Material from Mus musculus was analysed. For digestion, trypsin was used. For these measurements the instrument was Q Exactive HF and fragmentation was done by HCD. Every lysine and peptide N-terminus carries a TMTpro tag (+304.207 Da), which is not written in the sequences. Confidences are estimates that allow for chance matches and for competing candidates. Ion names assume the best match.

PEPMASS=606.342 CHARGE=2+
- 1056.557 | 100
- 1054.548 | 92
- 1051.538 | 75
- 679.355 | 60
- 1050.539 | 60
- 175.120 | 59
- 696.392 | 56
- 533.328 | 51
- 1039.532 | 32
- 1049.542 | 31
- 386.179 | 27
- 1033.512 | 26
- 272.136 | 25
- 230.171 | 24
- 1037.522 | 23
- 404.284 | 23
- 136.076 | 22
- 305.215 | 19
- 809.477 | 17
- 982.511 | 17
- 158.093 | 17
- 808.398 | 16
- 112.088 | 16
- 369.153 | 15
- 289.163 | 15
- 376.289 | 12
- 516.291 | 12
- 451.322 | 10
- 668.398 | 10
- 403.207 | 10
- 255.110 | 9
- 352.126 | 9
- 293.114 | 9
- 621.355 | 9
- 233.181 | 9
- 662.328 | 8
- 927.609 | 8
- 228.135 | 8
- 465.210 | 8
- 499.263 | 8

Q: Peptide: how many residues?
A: 7 amino acid residues.

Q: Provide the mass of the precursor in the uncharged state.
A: Neutral mass: 1210.669 Da; formula: (m/z − 1.00728) × 2.

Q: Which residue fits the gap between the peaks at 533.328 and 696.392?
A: It works out to 163.064, which fits tyrosine (Y) (residue mass 163.063).

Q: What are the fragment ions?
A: {"175.120": "y_1 +R", "289.163": "y_2 +N", "403.207": "y_3 +N", "516.291": "y_4 +L", "679.355": "y_5 +Y", "808.398": "y_6 +E", "404.284": "b_1 +V", "533.328": "b_2 +E", "696.392": "b_3 +Y", "809.477": "b_4 +L", "158.093": "y_1-NH3", "272.136": "y_2-NH3", "386.179": "y_3-NH3", "499.263": "y_4-NH3", "662.328": "y_5-NH3", "376.289": "a_1", "668.398": "a_3", "228.135": "int. LN", "293.114": "int. EY", "112.088": "R-NH3 immonium", "136.076": "Y immonium", "305.215": "intact tag"}

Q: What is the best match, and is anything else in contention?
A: VEYLNNR, 99%

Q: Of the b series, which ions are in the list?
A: b1, b2, b3 and b4.

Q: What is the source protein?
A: Plasminogen (Plg, P20918), residues 734 to 740.

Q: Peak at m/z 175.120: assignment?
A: The m/z 175.120 peak is y_1, meaning the last residue (R), charge 1+.

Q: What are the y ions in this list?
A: y1, y2, y3, y4, y5 and y6.